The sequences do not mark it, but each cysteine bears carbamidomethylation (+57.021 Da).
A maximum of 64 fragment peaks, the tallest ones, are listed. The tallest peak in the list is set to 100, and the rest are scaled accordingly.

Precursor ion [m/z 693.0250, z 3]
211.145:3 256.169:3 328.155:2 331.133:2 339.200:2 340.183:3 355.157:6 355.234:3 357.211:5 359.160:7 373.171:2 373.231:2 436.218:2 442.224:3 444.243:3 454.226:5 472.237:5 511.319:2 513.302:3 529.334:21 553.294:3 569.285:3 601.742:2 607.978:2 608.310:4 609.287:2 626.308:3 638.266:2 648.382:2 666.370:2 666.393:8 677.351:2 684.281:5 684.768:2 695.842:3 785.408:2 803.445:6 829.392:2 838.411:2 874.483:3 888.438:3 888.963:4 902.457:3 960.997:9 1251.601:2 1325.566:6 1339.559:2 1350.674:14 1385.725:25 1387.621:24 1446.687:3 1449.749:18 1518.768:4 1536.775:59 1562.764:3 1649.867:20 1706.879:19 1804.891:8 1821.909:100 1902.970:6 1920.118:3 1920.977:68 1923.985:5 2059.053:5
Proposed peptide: GVVN[+0.9840]GISVVDDFAHHPTAIK 95%
Monoisotopic mass: 2076.0640 Da
Mass error: -5.2 ppm
Backbone bonds with an ion: 12 of 19
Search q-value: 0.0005
From protein: UDP-N-acetylmuramate (Amuc_0681, B2UPY3)
Position in protein: 319-338
Stretches of unproven order: G1-V2, D10-F12, P16-K20
Assigned peaks: 529.334 [y5] | 666.393 [y6] | 803.445 [y7] | 874.483 [y8] | 1251.601 [y11] | 626.308 [y11^2] | 1350.674 [y12] | 1449.749 [y13] | 1536.775 [y14] | 1649.867 [y15] | 1706.879 [y16] | 1821.909 [y17] | 607.978 [y17^3] | 1920.977 [y18] | 960.997 [y18^2] | 256.169 [b3] | 511.319 [y5-H2O] | 648.382 [y6-H2O] | 1518.768 [y14-H2O] | 1804.891 [y17-NH3] | 902.457 [y17-H2O^2] | 1902.970 [y18-H2O] | 357.211 [int GISV] | 373.171 [int N[+0.9840]GIS] | 608.310 [y17^3 M+1]

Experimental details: Organism(s): Akkermansia muciniphila ATCC BAA-835. Recorded for this sample: strain: ATCC BAA-835; treatment: monoculture; medium: BHI base medium; material: cell pellet; time: 24 h. Enzyme: trypsin. Recorded on timsTOF Pro.